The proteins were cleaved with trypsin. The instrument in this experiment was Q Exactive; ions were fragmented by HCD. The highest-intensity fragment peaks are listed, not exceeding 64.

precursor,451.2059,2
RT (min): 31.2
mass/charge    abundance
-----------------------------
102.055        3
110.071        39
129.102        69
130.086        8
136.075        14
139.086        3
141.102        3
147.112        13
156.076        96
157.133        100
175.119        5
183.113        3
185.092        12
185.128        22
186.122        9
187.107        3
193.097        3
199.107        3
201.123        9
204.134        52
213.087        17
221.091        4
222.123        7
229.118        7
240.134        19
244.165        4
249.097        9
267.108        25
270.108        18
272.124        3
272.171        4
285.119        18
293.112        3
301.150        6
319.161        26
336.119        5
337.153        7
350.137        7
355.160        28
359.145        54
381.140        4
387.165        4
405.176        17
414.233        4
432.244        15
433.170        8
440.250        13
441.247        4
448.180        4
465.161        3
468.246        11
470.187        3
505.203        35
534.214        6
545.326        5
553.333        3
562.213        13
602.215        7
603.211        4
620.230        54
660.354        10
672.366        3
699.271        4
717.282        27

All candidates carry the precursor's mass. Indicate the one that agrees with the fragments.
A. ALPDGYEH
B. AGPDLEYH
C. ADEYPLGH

(A)
Count the b and y ions that match: 8 for A, 2 for B and 1 for C.

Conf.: 0.99
Peaks accounted for: 102.055: Imm-E, 110.071: Imm-H, 136.075: Imm-Y, 156.076: y1, 157.133: a2, 185.092: internal-PD-CO, 185.128: b2, 193.097: internal-GY-CO, 213.087: internal-PD, 221.091: internal-GY, 267.108: y2-H2O, 270.108: internal-PDG, 285.119: y2, 293.112: internal-YE, 336.119: internal-DGY, 350.137: y6-H2O 2+, 359.145: y6 2+, 433.170: internal-PDGY, 448.180: y3, 465.161: internal-DGYE, 505.203: y4, 562.213: internal-PDGYE, 602.215: y5-H2O, 620.230: y5, 699.271: y6-H2O, 717.282: y6